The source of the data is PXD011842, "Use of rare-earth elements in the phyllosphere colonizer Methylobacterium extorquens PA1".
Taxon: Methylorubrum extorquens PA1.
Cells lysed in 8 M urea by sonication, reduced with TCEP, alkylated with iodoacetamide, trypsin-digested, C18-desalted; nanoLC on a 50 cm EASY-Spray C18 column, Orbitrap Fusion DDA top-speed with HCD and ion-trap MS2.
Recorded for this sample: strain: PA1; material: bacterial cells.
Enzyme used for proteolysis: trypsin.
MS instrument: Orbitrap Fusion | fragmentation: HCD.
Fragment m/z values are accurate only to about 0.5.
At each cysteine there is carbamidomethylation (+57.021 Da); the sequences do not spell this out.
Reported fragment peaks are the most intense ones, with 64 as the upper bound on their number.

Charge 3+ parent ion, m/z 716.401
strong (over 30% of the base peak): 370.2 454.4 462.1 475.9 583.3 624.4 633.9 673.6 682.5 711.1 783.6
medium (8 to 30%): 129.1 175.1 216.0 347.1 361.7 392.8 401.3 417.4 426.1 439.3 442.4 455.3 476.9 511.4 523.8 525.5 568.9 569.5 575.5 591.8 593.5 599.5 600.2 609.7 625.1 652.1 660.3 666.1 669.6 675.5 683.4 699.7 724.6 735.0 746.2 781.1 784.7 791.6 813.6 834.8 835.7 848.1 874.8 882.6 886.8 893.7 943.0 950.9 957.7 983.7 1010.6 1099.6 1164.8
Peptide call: KAAVRPDLVVDTVTLDHAAR
Posterior probability: 99%
Lower-ranked matches: -
Modifications: none
Bond coverage: 9 of 19
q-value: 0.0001
Source protein: Urease accessory protein UreE (ureE, A0A1S1P7K5)
Position in protein: 10-29
Protein's organism: Methylorubrum extorquens
Measured neutral mass: 2146.181 Da
Order taken from the database: K1-V9, H17-A19
Fragment matches: 175.1 (y1) | 454.4 (y4) | 569.5 (y5) | 682.5 (y6) | 783.6 (y7) | 882.6 (y8) | 983.7 (y9) | 599.5 (y11^2) | 950.9 (b9) | 475.9 (b9^2) | 525.5 (b10^2) | 1164.8 (b11) | 583.3 (b11^2) | 724.6 (b14-H2O^2) | 784.7 (y7 iso1)